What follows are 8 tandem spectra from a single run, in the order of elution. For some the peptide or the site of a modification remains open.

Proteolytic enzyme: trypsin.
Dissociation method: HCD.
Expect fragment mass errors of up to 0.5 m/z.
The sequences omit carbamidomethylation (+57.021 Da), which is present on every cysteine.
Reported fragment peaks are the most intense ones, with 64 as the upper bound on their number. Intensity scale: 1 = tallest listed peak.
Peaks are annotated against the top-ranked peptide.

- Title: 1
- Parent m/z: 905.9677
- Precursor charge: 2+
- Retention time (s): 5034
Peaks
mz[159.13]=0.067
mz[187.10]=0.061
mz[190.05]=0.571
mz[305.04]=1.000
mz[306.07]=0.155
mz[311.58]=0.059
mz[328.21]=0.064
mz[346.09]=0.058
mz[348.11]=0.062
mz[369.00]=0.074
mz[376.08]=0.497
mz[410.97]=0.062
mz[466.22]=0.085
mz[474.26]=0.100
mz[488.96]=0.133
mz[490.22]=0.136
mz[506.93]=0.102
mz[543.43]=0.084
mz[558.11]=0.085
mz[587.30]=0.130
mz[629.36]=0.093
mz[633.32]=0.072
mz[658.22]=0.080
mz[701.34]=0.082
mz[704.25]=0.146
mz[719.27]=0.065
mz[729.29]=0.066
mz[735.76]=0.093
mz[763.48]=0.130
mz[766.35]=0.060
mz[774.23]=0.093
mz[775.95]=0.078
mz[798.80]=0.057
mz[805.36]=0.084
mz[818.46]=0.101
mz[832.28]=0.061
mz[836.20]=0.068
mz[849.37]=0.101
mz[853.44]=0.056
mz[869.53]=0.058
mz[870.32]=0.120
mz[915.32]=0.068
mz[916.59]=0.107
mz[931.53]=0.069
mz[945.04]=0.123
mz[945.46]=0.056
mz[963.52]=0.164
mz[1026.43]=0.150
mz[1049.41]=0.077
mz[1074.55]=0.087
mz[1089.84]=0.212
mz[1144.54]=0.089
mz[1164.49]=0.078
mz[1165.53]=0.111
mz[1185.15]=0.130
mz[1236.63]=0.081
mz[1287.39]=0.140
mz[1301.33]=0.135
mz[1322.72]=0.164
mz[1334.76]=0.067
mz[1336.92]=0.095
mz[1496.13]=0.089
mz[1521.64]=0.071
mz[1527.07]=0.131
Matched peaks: 348.11 (a3+) | 376.08 (b3+) | 474.26 (y4+) | 558.11 (b5-H2O+) | 587.30 (y5+) | 805.36 (y7+) | 945.46 (y9-H2O+) | 963.52 (y9+) | 1164.49 (y11+) | 1322.72 (y13+)
Match: MDELSASNGTFALTLLK 99%
Backbone bonds with an ion: 7 of 16
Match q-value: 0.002

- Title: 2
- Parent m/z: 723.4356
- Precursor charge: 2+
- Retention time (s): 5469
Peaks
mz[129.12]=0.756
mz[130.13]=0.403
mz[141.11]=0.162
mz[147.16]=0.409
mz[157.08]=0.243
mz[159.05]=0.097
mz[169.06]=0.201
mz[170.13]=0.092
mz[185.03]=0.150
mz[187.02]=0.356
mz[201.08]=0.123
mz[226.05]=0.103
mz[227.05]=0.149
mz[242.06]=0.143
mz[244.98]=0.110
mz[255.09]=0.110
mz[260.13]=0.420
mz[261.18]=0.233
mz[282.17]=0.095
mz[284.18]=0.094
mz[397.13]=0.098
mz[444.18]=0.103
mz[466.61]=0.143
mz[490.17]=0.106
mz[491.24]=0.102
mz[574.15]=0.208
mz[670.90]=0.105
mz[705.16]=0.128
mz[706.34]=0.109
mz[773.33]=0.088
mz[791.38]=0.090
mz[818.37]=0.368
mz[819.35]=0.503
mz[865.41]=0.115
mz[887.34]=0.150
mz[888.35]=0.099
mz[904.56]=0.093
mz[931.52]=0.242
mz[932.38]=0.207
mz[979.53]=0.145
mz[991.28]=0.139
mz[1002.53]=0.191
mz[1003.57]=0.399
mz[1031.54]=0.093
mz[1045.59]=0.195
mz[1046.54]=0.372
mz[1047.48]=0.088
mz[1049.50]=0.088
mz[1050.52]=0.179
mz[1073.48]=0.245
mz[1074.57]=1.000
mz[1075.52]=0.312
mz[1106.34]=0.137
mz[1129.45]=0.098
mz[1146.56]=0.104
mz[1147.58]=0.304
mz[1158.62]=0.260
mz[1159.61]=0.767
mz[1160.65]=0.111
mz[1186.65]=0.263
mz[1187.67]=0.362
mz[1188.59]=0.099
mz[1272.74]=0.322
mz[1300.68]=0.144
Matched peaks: 129.12 (y1-H2O+) | 147.16 (y1+) | 242.06 (y2-H2O+) | 260.13 (y2+) | 444.18 (b3-NH3+) | 818.37 (b6+) | 931.52 (b7+) | 1002.53 (b8+) | 1045.59 (a9+) | 1073.48 (b9+) | 1158.62 (a10+) | 1186.65 (b10+)
Match: [Carbamyl]-FNRPFLIAAILK 30% / another sequence or form 70%

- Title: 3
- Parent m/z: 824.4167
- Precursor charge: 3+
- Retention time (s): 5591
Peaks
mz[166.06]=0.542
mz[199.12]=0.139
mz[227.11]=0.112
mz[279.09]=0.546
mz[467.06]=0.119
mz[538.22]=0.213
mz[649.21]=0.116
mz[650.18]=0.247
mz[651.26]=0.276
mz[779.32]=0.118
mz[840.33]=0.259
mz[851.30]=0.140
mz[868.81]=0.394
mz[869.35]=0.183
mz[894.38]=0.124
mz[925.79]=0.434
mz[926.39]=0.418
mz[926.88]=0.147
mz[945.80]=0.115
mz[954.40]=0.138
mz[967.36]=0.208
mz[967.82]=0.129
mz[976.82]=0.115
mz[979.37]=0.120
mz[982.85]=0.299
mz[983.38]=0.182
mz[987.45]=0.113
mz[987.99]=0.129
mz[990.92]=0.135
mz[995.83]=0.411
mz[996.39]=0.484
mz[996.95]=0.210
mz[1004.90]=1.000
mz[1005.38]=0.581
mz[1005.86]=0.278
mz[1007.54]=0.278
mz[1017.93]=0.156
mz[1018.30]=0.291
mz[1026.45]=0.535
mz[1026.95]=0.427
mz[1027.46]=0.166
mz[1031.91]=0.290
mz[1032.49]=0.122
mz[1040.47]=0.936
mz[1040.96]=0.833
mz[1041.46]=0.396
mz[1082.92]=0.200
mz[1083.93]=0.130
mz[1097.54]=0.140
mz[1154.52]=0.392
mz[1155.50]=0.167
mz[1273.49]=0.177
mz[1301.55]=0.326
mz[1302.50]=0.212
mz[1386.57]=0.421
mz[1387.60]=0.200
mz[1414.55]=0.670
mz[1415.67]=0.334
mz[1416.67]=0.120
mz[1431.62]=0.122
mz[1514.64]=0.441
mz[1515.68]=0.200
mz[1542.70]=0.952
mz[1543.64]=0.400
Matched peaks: 166.06 (y1+) | 279.09 (y2+) | 650.18 (b5+) | 651.26 (b10++ or b16+++) | 840.33 (b13++) | 868.81 (b14++) | 894.38 (b7+) | 925.79 (b15++) | 967.36 (b16-H2O++) | 976.82 (b16++) | 1004.90 (b17++) | 1007.54 (b8+) | 1031.91 (b18-NH3++ or b18-H2O++) | 1040.47 (b18++) | 1082.92 (y19++) | 1097.54 (b19++) | 1154.52 (b9+) | 1155.50 (b9+ isotope) | 1301.55 (b10+) | 1302.50 (b10+ isotope) | 1414.55 (b11+) | 1415.67 (b11+ isotope) | 1542.70 (b12+) | 1543.64 (b12+ isotope)
Match: FCADRPFLFFIQHGNTGAILF 99%
Backbone bonds with an ion: 16 of 20
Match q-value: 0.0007

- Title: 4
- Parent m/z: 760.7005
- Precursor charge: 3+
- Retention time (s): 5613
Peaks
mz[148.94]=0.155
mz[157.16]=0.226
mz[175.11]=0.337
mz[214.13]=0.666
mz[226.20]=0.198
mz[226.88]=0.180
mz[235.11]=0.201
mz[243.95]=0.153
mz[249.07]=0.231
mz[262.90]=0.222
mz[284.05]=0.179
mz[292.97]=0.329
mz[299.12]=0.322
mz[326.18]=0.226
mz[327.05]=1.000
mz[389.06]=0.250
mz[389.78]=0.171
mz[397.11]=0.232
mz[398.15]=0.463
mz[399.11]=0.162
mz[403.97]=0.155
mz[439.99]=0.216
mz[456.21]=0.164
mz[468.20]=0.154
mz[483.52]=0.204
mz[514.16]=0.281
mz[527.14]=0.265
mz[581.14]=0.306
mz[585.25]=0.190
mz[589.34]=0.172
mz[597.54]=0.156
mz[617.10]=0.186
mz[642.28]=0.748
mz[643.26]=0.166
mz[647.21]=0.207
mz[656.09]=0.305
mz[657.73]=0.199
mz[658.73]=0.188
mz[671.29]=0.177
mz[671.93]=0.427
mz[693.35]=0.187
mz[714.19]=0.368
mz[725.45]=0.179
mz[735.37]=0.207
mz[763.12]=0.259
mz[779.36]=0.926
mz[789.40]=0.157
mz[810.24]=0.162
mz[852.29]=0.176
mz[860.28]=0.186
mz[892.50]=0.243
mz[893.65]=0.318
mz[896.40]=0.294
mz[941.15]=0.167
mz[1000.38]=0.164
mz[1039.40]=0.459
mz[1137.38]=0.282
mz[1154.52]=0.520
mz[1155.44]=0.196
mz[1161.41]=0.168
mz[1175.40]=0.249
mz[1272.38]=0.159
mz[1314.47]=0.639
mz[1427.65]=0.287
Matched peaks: 175.11 (y1+) | 214.13 (b2+) | 299.12 (a3+) | 327.05 (b3+) | 398.15 (b4+) | 399.11 (b4+ isotope) | 514.16 (y4+) | 585.25 (y5+) | 642.28 (y6+) | 643.26 (y6+ isotope) | 657.73 (y11++) | 714.19 (y12++) | 779.36 (y7+) | 860.28 (y14++) | 892.50 (y8+) | 1039.40 (y9+) | 1154.52 (y10+) | 1155.44 (y10+ isotope) | 1314.47 (y11+) | 1427.65 (y12+)
Match: [Carbamyl]-GILAYYEICDFLHGATTHR 85% / another sequence or form 15%
Backbone bonds with an ion: 14 of 18
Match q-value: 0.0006

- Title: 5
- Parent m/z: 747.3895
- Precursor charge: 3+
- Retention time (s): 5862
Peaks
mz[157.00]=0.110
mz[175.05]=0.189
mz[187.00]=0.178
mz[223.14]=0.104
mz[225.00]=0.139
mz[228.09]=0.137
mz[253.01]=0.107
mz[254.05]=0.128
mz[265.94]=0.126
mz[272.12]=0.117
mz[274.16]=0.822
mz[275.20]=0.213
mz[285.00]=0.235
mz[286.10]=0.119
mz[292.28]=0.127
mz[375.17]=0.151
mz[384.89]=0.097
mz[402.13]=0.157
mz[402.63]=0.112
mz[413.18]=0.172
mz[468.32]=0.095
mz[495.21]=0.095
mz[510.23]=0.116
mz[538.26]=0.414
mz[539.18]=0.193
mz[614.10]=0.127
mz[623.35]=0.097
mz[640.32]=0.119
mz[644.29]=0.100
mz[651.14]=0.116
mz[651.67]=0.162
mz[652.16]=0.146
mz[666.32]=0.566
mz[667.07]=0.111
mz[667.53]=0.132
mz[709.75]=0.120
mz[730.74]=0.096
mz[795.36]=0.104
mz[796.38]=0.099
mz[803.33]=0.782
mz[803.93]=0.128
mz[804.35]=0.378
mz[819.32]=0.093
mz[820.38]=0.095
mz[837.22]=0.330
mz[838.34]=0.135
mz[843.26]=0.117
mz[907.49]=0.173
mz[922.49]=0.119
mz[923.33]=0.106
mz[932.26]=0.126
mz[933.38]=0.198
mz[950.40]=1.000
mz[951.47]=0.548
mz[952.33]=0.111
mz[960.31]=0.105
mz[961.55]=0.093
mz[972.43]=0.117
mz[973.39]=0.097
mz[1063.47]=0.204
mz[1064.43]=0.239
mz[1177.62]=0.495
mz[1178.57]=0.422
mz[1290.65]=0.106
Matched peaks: 157.00 (b1+) | 175.05 (y1+) | 375.17 (y3+) | 402.13 (y6++) | 538.26 (y4+) | 539.18 (y4+ isotope) | 614.10 (y15+++) | 651.14 (b5+) | 666.32 (y5+) | 730.74 (y12++) | 795.36 (y13++) | 803.33 (y6+) | 819.32 (b7-H2O+) | 837.22 (b7+) | 838.34 (b7+ isotope) | 933.38 (b15++ or y7-NH3+) | 950.40 (y7+ or b8+) | 1063.47 (y8+ or b9+) | 1177.62 (y9+ or b10+) | 1290.65 (y10+ or b11+)
Match: [Carbamyl]-LEDHLEGIINIFHQYSIR 80% / another sequence or form 20%

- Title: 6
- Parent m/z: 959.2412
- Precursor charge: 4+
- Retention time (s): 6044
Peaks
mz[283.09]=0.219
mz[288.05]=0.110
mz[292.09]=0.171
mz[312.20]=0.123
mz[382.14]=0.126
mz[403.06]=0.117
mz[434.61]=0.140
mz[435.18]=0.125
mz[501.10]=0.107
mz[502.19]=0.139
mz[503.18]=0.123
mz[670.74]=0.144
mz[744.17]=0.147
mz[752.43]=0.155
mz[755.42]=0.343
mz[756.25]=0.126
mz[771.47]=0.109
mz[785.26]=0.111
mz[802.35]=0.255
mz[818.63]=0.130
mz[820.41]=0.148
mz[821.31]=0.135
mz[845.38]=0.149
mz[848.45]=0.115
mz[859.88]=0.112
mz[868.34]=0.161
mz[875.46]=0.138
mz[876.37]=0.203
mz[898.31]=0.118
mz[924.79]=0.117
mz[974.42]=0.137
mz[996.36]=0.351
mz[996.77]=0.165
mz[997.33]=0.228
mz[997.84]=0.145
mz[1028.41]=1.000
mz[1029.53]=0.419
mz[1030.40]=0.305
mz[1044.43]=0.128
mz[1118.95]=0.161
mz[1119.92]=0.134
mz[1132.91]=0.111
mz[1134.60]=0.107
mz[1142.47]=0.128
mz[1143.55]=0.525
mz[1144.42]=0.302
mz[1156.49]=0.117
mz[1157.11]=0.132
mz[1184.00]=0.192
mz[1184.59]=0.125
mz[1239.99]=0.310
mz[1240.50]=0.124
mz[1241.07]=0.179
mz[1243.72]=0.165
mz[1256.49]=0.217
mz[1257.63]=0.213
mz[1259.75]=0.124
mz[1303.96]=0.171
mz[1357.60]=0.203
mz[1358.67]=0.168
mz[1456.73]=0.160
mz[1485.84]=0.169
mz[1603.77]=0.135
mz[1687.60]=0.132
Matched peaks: 312.20 (y2+) | 382.14 (b4+) | 755.42 (b7+) | 756.25 (b7+ isotope) | 802.35 (y13++) | 868.34 (b8+) | 996.36 (b9+) | 1028.41 (y8+) | 1029.53 (y8+ isotope) | 1118.95 (y18++) | 1143.55 (b10+) | 1144.42 (b10+ isotope) | 1156.49 (y9+) | 1184.00 (y19++) | 1239.99 (y20++) | 1243.72 (y10+) | 1256.49 (b11+) | 1257.63 (b11+ isotope) | 1357.60 (y11+) | 1358.67 (y11+ isotope) | 1456.73 (y12+) | 1603.77 (y13+)
Match: VPGQPFELQFLVLENEYQVFVNSKPICQFAHR 99%
Backbone bonds with an ion: 16 of 31
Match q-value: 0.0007

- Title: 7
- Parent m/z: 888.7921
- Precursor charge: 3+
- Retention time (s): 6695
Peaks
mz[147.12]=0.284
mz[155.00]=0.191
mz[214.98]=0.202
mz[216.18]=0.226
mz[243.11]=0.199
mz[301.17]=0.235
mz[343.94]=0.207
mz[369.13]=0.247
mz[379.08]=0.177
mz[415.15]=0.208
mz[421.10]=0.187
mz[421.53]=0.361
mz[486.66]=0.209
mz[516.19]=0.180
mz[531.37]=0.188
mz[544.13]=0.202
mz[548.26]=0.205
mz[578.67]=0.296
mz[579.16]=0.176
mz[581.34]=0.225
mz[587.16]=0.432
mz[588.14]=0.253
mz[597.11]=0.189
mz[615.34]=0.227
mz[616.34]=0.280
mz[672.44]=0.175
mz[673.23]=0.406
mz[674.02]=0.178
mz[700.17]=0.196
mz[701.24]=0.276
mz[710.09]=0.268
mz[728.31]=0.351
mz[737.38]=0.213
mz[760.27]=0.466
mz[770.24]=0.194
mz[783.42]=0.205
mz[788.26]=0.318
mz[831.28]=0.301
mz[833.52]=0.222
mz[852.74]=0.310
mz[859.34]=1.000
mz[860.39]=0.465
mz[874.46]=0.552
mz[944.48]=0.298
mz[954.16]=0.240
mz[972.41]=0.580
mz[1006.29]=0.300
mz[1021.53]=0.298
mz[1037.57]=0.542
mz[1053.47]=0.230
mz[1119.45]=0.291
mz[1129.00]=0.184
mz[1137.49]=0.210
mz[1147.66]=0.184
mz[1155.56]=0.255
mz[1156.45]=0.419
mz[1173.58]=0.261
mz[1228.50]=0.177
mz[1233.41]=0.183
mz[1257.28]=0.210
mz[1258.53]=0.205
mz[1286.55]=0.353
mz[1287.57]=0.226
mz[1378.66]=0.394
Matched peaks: 147.12 (y1+) | 243.11 (y2-NH3+ or b2-H2O+) | 369.13 (y6++) | 587.16 (b11++) | 673.23 (a6+) | 700.17 (b13++) | 701.24 (b6+) | 737.38 (y6+) | 760.27 (a7+) | 770.24 (b7-H2O+) | 788.26 (b7+) | 859.34 (b8+) | 860.39 (b8+ isotope) | 874.46 (y7+) | 972.41 (b9+) | 1021.53 (b18++) | 1037.57 (y8+) | 1137.49 (b20-H2O++) | 1173.58 (b11+) | 1286.55 (b12+) | 1287.57 (b12+ isotope) | 1378.66 (y11+)
Match: M[Oxidation]LTD[Dehydrated]LESAINSLIEVYHNYSLLK 50% / M[Oxidation]LTDLE[Dehydrated]SAINSLIEVYHNYSLLK 15% / M[Oxidation]LT[Dehydrated]DLESAINSLIEVYHNYSLLK 10% / M[Oxidation]LTDLES[Dehydrated]AINSLIEVYHNYSLLK 5% / another sequence or form 20%
The site of the modification is ambiguous.

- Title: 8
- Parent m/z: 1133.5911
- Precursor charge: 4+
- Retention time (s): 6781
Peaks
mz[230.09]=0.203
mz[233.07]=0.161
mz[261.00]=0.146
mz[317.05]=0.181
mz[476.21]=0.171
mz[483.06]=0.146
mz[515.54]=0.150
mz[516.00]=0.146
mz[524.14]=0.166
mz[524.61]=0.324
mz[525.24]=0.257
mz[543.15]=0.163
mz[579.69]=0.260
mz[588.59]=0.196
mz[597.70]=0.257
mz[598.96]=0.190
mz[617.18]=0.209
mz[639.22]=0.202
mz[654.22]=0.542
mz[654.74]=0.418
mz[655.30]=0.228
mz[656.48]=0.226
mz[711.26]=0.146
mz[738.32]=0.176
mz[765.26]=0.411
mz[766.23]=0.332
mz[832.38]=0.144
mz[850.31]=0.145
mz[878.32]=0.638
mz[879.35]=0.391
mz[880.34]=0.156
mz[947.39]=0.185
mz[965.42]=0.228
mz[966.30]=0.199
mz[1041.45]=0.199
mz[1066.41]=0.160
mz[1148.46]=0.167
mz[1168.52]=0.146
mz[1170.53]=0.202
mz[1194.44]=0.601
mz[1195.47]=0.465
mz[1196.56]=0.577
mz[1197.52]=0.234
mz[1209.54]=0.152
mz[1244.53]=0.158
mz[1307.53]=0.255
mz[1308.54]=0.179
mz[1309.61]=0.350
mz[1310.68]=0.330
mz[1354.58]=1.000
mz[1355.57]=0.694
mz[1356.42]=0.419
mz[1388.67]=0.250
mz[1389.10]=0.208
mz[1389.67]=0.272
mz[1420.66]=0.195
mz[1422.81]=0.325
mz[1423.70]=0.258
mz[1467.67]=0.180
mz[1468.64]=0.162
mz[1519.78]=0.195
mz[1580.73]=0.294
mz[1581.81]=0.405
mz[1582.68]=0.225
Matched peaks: no ion series assigned
Match: unassigned